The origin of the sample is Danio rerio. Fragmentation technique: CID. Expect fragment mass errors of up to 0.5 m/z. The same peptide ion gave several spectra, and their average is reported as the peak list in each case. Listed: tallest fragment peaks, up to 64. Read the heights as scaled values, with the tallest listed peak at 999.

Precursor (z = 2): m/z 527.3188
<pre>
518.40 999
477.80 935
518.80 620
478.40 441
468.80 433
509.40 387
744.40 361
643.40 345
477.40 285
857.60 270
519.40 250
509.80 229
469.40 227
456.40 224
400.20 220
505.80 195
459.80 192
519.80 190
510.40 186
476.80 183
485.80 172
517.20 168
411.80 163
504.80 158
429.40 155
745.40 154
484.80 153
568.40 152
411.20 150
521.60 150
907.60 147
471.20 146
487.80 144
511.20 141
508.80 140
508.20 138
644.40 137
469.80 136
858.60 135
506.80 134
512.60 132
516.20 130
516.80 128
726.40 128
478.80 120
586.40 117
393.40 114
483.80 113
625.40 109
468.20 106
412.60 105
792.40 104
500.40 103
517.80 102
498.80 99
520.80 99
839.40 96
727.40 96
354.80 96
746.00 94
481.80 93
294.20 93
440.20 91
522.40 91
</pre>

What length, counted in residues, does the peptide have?
It has 10 residues.

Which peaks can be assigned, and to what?
y5 = 586.40 | y6 = 643.40 | y7 = 744.40 | y8 = 857.60 | y9++ = 477.80 | b4 = 411.20 | b5 = 468.20 | b8 = 792.40 | b9 = 907.60 | b4-H2O = 393.40 | precursor-H2O++ = 518.40 | y6 isotope = 644.40 | y7 isotope = 745.40 | y8 isotope = 858.60

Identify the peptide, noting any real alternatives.
VPLTGPVKDK, probability 0.99

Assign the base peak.
The ion precursor-H2O++ accounts for m/z 518.40: the whole peptide after loss of water.

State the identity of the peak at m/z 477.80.
You are looking at y9++ at m/z 477.80, which corresponds to the last 9 residues (PLTGPVKDK), charge 2+.

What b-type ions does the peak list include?
b4, b5, b8 and b9.

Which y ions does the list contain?
y5, y6, y7, y8 and y9.